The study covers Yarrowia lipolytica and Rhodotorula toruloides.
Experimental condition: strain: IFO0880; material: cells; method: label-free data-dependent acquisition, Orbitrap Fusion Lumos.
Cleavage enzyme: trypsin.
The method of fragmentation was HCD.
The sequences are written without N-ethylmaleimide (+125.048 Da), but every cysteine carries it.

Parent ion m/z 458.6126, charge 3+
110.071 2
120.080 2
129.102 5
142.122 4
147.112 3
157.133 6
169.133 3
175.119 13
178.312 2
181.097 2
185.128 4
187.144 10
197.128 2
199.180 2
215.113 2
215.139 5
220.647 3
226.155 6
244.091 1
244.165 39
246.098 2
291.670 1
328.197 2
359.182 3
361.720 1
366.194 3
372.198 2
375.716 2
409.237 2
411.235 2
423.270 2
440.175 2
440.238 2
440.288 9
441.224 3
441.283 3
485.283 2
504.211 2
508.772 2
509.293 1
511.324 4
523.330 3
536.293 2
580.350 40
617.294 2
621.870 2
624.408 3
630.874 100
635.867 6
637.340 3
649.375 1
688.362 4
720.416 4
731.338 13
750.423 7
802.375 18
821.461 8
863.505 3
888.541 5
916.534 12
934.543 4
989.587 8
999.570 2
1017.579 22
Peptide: ITNRPPALAPVPK (confidence 99%)
Modifications: none; Formula: C63H108N18O16; Theoretical neutral mass: 1372.8191 Da; Matched intensity: 63%; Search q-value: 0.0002; Precursor neutral mass: 1372.816 Da
Matched peaks:
| m/z | ion |
|---|---|
| 129.102 | y1-H2O |
| 147.112 | y1 |
| 157.133 | internal AL-CO |
| 185.128 | internal AL |
| 187.144 | a2 |
| 197.128 | b2-H2O |
| 215.139 | b2 |
| 220.647 | y4++ |
| 226.155 | y2-H2O |
| 244.165 | y2 |
| 291.670 | b5++ |
| 372.198 | internal TNR |
| 375.716 | b7++ |
| 440.288 | y4 |
| 485.283 | b4 |
| 511.324 | y5 |
| 523.330 | y10++ |
| 580.350 | y11++ |
| 621.870 | y12-H2O++ |
| 624.408 | y6 |
| 630.874 | y12++ |
| 750.423 | b7 |
| 863.505 | b8 |
| 916.534 | b9-H2O |
| 934.543 | b9 |